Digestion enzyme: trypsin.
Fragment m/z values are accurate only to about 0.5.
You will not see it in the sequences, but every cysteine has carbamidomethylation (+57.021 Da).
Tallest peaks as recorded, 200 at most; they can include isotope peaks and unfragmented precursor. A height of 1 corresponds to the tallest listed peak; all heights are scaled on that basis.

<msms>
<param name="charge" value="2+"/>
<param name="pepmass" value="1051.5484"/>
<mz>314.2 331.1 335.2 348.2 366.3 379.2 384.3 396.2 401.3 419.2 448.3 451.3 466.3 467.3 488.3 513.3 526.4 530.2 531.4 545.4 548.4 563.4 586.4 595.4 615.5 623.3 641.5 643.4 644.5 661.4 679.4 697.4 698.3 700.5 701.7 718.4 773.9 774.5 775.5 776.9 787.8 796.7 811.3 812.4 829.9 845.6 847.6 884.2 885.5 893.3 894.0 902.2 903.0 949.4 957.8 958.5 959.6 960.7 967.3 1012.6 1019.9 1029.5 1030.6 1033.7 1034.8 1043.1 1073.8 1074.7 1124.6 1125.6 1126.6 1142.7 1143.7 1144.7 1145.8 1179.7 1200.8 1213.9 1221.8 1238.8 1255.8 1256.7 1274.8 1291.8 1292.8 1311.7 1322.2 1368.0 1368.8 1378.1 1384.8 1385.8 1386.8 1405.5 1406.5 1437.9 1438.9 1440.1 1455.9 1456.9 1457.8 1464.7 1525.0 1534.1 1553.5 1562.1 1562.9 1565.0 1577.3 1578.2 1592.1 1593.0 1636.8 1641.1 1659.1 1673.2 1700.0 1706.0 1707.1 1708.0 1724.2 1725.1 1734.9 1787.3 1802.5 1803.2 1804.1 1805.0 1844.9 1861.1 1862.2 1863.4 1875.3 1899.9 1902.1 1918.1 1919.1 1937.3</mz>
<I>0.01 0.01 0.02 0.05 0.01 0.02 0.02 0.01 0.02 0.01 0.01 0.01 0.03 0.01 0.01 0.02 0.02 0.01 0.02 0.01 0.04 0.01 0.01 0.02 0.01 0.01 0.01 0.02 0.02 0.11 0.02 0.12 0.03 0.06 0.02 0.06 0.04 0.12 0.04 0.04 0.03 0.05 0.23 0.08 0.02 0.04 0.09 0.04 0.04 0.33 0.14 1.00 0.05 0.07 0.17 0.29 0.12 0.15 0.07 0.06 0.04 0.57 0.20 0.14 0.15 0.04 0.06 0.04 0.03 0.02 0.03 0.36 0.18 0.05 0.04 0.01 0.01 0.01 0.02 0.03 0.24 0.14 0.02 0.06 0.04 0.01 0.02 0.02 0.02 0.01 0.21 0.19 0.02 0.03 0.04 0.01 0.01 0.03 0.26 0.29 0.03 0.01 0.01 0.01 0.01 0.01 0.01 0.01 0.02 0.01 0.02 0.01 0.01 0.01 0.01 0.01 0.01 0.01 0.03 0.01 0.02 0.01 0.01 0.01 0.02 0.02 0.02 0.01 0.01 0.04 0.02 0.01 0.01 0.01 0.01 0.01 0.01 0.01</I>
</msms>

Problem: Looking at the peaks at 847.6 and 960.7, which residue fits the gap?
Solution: gap=113.1; residue=leucine or isoleucine (L/I); residue mass=113.1

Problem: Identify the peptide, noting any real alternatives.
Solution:
- GIEPNK[Label:13C(6)15N(2)]AEIIAFNGNFHGR[Label:13C(6)15N(4)] - high

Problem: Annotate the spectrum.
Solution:
| m/z | ion |
|---|---|
| 526.4 | y4 |
| 697.4 | y6 |
| 698.3 | y6 M+1 |
| 700.5 | b7-H2O |
| 718.4 | b7 |
| 796.7 | y14^2 |
| 811.3 | y7 |
| 812.4 | y7 M+1 |
| 847.6 | b8 |
| 893.3 | y16-H2O^2 |
| 902.2 | y16^2 |
| 957.8 | y17-H2O^2 |
| 958.5 | y8 |
| 959.6 | y8 M+1 |
| 960.7 | b9 |
| 1012.6 | y9-NH3 |
| 1029.5 | y9 |
| 1030.6 | y9 M+1 |
| 1073.8 | b10 |
| 1074.7 | b10 M+1 |
| 1124.6 | y10-H2O |
| 1142.7 | y10 |
| 1143.7 | y10 M+1 |
| 1238.8 | y11-NH3 |
| 1255.8 | y11 |
| 1256.7 | y11 M+1 |
| 1291.8 | b12 |
| 1292.8 | b12 M+1 |
| 1384.8 | y12 |
| 1385.8 | y12 M+1 |
| 1455.9 | y13 |
| 1456.9 | y13 M+1 |
| 1592.1 | y14 |
| 1593.0 | y14 M+1 |
| 1707.1 | b16-NH3 |
| 1708.0 | b16-NH3 M+1 |
| 1803.2 | y16 |
| 1804.1 | y16 M+1 |
| 1861.1 | b17 |
| 1862.2 | b17 M+1 |